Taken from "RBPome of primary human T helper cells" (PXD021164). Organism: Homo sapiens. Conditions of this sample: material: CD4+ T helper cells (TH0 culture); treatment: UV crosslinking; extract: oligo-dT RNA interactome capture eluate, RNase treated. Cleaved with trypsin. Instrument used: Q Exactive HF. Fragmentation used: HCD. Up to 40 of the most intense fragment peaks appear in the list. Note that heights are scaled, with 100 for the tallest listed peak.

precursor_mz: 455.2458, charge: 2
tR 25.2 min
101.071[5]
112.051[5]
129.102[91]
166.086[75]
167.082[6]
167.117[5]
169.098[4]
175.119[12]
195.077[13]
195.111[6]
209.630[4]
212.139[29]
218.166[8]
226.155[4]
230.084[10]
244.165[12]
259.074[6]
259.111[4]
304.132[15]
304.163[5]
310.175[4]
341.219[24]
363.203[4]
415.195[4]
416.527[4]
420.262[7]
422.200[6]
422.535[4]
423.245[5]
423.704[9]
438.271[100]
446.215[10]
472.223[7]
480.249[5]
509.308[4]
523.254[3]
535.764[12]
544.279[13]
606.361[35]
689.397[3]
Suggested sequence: [Carbamidomethyl]-VM[Oxidation]PAPPPK (very likely, 90%)
PTMs: carbamidomethylation on the N-terminus and oxidation on M2; Molecular formula: C41H68N10O11S; Calculated monoisotopic mass: 908.4790 Da; Mass error: -2.1 ppm; Intensity explained: 56%; Bonds covered: 5 of 7; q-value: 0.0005; Protein: Eukaryotic translation initiation factor 4B (EIF4B, P23588); Residues: 473-480; Neutral mass: 908.477 Da
Peaks accounted for:
129.102,a1
167.117,internal PP-CO
169.098,internal PA
195.111,internal PP
226.155,y2-H2O
244.165,y2
304.132,b2
341.219,y3
363.203,internal PAPP
420.262,y4-H2O
423.245,precursor-CH4SO²⁺
438.271,y4
472.223,b4
509.308,y5
606.361,y6
689.397,y7-CH4SO